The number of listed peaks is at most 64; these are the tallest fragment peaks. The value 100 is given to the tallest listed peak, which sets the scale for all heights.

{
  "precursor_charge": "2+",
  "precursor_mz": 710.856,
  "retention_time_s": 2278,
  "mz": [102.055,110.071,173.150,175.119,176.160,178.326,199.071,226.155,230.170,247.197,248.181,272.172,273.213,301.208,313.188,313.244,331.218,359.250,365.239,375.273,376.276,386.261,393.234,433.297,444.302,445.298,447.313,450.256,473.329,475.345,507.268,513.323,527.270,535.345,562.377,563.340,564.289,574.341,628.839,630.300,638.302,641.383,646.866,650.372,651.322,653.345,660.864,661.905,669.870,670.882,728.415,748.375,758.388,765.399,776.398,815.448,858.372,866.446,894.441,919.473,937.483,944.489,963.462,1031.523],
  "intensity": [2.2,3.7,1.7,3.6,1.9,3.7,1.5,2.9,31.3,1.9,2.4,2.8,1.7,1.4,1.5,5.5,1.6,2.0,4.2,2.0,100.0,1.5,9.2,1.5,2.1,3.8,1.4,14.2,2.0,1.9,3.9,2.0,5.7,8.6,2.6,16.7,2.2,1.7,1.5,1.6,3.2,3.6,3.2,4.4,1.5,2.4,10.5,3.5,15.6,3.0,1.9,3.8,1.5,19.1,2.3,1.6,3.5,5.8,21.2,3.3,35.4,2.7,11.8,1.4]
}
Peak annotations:
376.276,y1
527.270,y2
858.372,y5
393.234,b1
450.256,b2
563.340,b3
650.372,b4
765.399,b5
894.441,b6
359.250,y1-NH3
638.302,y3-H2O
365.239,a1
535.345,a3
866.446,a6
102.055,Imm-E
230.170,tag ion
Rank 1: [+229.1629]-YGISDEC[+47.9847]K[+229.1629]
Posterior probability: 0.90
Chemical formula: C54[13C]8H99N11[15N]2O22S; Calculated monoisotopic mass: 1419.6957 Da; Share of listed intensity explained: 58%; Bond coverage: 7 of 7; Observed mass: 1419.697 Da; Order not shown by the fragments: none

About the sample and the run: In terms of species, the sample is from Mus musculus. The sample: strain: C57BL/6J; material: quadriceps muscle; extract: TiO2 phosphopeptide enrichment (acetyl-lysine flow-through); sex: male; mixed groups: young, aged, aged + Corylin, pooled reference. Digestion: trypsin. Measured on Orbitrap Fusion Lumos.